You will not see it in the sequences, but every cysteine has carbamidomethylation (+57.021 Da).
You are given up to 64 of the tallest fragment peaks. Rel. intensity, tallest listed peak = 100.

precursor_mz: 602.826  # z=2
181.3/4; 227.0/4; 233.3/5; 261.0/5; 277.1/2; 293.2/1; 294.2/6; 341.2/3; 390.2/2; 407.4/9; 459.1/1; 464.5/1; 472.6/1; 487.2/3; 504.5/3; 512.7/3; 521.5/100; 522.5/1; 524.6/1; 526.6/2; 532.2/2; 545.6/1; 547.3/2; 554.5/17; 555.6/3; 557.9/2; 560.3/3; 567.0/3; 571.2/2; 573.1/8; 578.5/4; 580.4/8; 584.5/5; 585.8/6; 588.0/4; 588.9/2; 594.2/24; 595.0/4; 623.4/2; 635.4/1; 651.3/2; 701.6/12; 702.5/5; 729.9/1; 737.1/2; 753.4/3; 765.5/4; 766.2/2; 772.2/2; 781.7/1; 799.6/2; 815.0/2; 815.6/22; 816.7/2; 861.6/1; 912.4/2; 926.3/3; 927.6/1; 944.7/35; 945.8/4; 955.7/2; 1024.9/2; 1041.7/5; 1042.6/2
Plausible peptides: none found
Observed mass: 1203.637 Da

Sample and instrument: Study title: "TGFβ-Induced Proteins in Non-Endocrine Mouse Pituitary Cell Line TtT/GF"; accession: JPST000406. The sample is from Mus musculus. Sample details: strain: TtT/GF; material: cultured cells; silac mix: vehicle (light) and SB431542 TGFβ receptor I inhibitor (heavy); fraction: fraction 22. The proteins were cleaved with trypsin. Acquisition was done on LTQ Orbitrap. The fragment scans are low resolution (about ±0.5 m/z).